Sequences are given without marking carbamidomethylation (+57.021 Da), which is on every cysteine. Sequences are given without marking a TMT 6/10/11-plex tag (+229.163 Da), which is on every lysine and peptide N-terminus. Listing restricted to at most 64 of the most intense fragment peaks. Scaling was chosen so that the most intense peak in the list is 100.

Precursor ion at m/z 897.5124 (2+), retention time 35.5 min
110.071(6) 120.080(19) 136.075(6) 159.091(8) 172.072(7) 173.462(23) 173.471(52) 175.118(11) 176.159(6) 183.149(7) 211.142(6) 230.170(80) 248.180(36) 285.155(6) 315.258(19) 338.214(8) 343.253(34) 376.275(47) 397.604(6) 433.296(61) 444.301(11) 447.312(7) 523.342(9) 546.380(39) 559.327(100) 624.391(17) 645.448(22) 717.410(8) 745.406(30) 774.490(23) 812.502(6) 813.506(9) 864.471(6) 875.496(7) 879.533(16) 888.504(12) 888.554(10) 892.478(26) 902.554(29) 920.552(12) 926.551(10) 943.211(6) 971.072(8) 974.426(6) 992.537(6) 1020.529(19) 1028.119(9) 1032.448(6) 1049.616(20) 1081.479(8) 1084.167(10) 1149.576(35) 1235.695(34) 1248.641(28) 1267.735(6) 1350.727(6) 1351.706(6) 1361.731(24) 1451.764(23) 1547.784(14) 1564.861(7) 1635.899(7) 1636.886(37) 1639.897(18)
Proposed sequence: LTDWFQEVIGK
Posterior probability: 0.99
Other candidates: none
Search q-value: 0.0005
Source protein: Endoplasmic reticulum-Golgi intermediate compartment protein (CTHT_0063020, G0SEA1)
Neutral mass: 1793.010 Da
Explained peaks:
imm F: 120.080
imm W: 159.091
tag ion: 230.170
a1: 315.258
b1: 343.253
y1: 376.275
y2: 433.296
b2: 444.301
y3: 546.380
b3: 559.327
y4: 645.448
a4: 717.410
b4: 745.406
y5: 774.490
prec-H2O++: 888.504
b5: 892.478
y6: 902.554
a6: 992.537
b6: 1020.529
y7: 1049.616
b7: 1149.576
y8: 1235.695
b8: 1248.641
y9: 1350.727
b9: 1361.731
y10: 1451.764

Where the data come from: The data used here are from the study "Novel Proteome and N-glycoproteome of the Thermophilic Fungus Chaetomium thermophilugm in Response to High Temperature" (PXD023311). organism=Thermochaetoides thermophila. Conditions of this sample: strain: CGMCC 3.17990; material: mycelium; medium: CCM medium; time: 3 days growth; temperature: 30, 50 and 55 °C mixed in one TMT set; fraction: 16. Protease used: trypsin. Acquisition details: instrument Q Exactive Plus, fragmentation HCD.